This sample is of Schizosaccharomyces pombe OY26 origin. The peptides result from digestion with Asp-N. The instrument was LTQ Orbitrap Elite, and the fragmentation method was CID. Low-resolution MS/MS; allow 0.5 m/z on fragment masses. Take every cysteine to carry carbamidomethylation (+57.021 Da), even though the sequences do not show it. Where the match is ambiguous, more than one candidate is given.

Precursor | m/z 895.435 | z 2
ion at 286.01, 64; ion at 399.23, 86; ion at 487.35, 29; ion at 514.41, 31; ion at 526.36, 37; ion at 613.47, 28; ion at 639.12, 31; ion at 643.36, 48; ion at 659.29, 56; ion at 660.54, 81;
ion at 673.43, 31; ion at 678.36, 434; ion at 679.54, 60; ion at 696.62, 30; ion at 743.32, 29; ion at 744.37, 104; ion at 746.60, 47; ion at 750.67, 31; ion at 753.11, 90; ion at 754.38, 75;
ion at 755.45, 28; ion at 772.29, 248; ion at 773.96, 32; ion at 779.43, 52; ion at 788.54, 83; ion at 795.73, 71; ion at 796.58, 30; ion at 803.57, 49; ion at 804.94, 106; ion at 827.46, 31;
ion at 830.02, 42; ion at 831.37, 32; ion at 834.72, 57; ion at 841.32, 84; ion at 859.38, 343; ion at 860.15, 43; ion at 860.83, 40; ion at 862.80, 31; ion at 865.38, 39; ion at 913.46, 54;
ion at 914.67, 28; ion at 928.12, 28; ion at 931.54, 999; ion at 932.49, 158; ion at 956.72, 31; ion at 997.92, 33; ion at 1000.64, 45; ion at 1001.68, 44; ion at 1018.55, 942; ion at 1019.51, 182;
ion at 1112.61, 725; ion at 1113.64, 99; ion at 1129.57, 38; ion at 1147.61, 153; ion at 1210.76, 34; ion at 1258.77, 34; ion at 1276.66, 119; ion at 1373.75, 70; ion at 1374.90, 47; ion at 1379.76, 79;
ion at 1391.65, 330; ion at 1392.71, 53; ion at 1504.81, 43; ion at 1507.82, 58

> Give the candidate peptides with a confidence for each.
* DVAIDEESPRPGLQTY 99%

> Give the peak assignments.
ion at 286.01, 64 [b3+]; ion at 399.23, 86 [b4+]; ion at 487.35, 29 [none]; ion at 514.41, 31 [b5+]; ion at 526.36, 37 [none]; ion at 613.47, 28 [none]; ion at 639.12, 31 [none]; ion at 643.36, 48 [b6+]; ion at 659.29, 56 [none]; ion at 660.54, 81 [none];
ion at 673.43, 31 [none]; ion at 678.36, 434 [y6+]; ion at 679.54, 60 [y6+ M+1]; ion at 696.62, 30 [none]; ion at 743.32, 29 [none]; ion at 744.37, 104 [a7+]; ion at 746.60, 47 [none]; ion at 750.67, 31 [none]; ion at 753.11, 90 [y13++]; ion at 754.38, 75 [b7-H2O+];
ion at 755.45, 28 [b7-H2O+ M+1]; ion at 772.29, 248 [b7+]; ion at 773.96, 32 [none]; ion at 779.43, 52 [none]; ion at 788.54, 83 [y14++]; ion at 795.73, 71 [none]; ion at 796.58, 30 [none]; ion at 803.57, 49 [none]; ion at 804.94, 106 [b15++]; ion at 827.46, 31 [none];
ion at 830.02, 42 [none]; ion at 831.37, 32 [a8+]; ion at 834.72, 57 [none]; ion at 841.32, 84 [b8-H2O+]; ion at 859.38, 343 [b8+]; ion at 860.15, 43 [none]; ion at 860.83, 40 [none]; ion at 862.80, 31 [none]; ion at 865.38, 39 [none]; ion at 913.46, 54 [y8-H2O+];
ion at 914.67, 28 [none]; ion at 928.12, 28 [none]; ion at 931.54, 999 [y8+]; ion at 932.49, 158 [y8+ M+1]; ion at 956.72, 31 [none]; ion at 997.92, 33 [none]; ion at 1000.64, 45 [y9-H2O+]; ion at 1001.68, 44 [none]; ion at 1018.55, 942 [y9+]; ion at 1019.51, 182 [y9+ M+1];
ion at 1112.61, 725 [b10+]; ion at 1113.64, 99 [b10+ M+1]; ion at 1129.57, 38 [y10-H2O+]; ion at 1147.61, 153 [y10+]; ion at 1210.76, 34 [none]; ion at 1258.77, 34 [y11-H2O+]; ion at 1276.66, 119 [y11+]; ion at 1373.75, 70 [y12-H2O+]; ion at 1374.90, 47 [y12-H2O+ M+1]; ion at 1379.76, 79 [b13+];
ion at 1391.65, 330 [y12+]; ion at 1392.71, 53 [y12+ M+1]; ion at 1504.81, 43 [y13+]; ion at 1507.82, 58 [b14+]

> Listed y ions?
y6, y8, y9, y10, y11, y12, y13 and y14.

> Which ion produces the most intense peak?
The peak at m/z 931.54 is assigned to y8+, which represents the last 8 residues (PRPGLQTY), charge 1+.